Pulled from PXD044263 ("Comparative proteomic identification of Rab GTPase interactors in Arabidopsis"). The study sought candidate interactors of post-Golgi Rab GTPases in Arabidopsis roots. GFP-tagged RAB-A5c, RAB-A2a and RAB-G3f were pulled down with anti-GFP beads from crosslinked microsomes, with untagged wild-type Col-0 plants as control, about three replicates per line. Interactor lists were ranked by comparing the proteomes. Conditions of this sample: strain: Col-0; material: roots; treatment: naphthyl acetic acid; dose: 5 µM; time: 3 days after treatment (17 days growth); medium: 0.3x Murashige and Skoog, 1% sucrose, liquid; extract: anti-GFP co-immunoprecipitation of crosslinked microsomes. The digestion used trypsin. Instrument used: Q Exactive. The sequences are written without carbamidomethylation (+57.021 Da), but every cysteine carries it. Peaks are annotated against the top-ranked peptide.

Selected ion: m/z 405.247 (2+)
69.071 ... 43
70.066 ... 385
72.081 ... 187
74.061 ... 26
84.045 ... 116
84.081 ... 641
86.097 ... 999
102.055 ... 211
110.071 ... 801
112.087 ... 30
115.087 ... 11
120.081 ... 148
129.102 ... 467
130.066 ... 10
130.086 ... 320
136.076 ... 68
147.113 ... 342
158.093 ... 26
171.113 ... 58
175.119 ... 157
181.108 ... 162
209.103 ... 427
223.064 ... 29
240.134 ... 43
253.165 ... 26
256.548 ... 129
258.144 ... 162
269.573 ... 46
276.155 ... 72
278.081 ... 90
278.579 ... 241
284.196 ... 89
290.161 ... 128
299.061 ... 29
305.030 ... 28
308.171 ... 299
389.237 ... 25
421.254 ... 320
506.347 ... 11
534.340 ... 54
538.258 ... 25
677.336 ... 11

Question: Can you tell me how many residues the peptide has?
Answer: It contains 7 residues.

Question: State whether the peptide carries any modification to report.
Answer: Modifications to report: none.

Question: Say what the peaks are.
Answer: imm(L/I) at 86.097; imm(H) at 110.071; imm(K-NH3) at 84.081; y(1)-H2O at 129.102; b(2) at 209.103; y(1) at 147.113; y(1)-NH3 at 130.086; b(4) at 421.254; b(3) at 308.171; imm(E) at 102.055; imm(V) at 72.081; a(2) at 181.108; y(2)-H2O at 258.144; b(3)-H2O at 290.161; imm(E-H2O) at 84.045; AVL internal at 284.196; y(2) at 276.155; AV internal at 171.113; b(5) at 534.340; y(3) at 389.237; a(5) at 506.347

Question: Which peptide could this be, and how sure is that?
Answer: HAVLIEK (98%)

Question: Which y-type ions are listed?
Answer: y1, y2 and y3.

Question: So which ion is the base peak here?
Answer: You are looking at imm(L/I) at m/z 86.097, which corresponds to the immonium ion of leucine or isoleucine.

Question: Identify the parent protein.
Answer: Uncharacterized protein At3g23190 (At3g23190, Q570L1), residues 202 to 208 (shared; other genes: 1).